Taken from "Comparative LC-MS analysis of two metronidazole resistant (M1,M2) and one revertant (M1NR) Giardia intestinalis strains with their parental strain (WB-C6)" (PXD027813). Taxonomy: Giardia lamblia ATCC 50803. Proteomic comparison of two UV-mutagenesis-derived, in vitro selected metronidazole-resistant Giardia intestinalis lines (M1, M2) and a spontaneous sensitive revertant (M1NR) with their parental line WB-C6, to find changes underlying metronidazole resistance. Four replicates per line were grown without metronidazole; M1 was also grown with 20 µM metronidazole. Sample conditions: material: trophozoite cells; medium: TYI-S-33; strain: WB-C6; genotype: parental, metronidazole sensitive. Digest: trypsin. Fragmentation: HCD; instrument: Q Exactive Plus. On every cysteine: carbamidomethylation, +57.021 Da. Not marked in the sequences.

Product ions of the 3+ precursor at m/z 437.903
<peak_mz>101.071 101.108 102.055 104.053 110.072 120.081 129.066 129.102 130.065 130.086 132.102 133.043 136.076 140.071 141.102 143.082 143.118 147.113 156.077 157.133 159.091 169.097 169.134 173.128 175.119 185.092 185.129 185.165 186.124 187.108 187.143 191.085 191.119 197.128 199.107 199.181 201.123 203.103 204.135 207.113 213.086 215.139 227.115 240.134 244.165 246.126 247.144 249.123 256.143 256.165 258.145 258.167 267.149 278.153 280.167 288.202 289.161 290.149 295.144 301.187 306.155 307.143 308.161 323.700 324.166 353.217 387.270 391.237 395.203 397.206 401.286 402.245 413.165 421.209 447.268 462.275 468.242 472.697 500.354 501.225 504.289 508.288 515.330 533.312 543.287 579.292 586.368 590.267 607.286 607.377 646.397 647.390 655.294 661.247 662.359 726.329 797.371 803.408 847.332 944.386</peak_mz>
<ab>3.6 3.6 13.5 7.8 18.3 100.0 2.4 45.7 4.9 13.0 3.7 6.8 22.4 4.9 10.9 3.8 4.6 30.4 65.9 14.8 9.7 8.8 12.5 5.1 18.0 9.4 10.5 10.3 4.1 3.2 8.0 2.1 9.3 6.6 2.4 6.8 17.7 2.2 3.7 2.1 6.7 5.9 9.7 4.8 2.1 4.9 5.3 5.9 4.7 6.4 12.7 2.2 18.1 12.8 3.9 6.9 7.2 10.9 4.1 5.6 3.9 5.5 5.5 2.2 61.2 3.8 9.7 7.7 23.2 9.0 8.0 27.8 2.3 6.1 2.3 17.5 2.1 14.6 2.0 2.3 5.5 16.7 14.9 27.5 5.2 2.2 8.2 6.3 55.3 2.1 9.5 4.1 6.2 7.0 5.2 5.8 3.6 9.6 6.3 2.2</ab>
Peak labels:
175.119	y1 +R
289.161	y2 +N
402.245	y3 +L
515.330	y4 +I
258.167	y4 2+
586.368	y5 +A
397.206	b4
655.294	b6 +EE
726.329	b7 +A
797.371	b8 +A
102.055	imm(E)
Proposed peptides: {"LPEGEEAAILNR": "fairly confident, 90%"}
PTMs: none
Theoretical neutral mass: 1310.6830 Da
Protein: Vacuolar protein sorting 35 (GL50803_0023833, E2RU45)
Location: 691-702
Observed mass: 1310.687 Da
Residues the ladder does not order: L1-G4
Likely also present: ETLAALMK (2+, m/z 438.75): y1 147.113, y2 278.153, y3 391.237, y4 462.275, y5 533.312, y6 646.397